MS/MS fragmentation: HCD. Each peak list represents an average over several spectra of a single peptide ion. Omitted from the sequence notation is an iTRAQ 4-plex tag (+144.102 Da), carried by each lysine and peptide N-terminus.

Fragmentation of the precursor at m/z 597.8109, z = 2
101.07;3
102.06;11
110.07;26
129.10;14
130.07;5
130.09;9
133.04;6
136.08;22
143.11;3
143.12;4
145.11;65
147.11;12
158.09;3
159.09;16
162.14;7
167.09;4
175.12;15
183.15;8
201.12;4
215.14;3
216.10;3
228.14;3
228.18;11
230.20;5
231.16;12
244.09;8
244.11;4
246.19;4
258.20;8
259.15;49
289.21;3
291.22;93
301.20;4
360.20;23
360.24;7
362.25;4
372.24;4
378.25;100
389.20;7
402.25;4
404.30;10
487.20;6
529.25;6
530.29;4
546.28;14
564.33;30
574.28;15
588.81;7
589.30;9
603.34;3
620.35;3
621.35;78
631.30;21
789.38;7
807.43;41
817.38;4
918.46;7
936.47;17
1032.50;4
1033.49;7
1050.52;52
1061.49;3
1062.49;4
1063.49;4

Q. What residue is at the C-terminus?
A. Lysine, symbol K.

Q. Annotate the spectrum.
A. E immonium (102.06), cleaved tag (145.11), W immonium (159.09), a1 (231.16), WG internal (244.11), b1 (259.15), y1 (291.22), a2 (360.20), y2-H2O (360.24), y2 (378.25), a3 (546.28), y3 (564.33), b3 (574.28), precursor-H2O 2+ (588.81), precursor-NH3 2+ (589.30), y4-H2O (603.34), y4 (621.35), b4 (631.30), a5 (789.38), y5 (807.43), b5 (817.38), y6-H2O (918.46), y6 (936.47)

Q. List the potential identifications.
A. NEWGWSK
Probability correct: 99%
Not ruled out: none close

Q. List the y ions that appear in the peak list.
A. y1, y2, y3, y4, y5 and y6.

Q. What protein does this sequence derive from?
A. Enolase (ENO, Q8IJN7), residues 103 to 109.

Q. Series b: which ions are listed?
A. b1, b3, b4 and b5.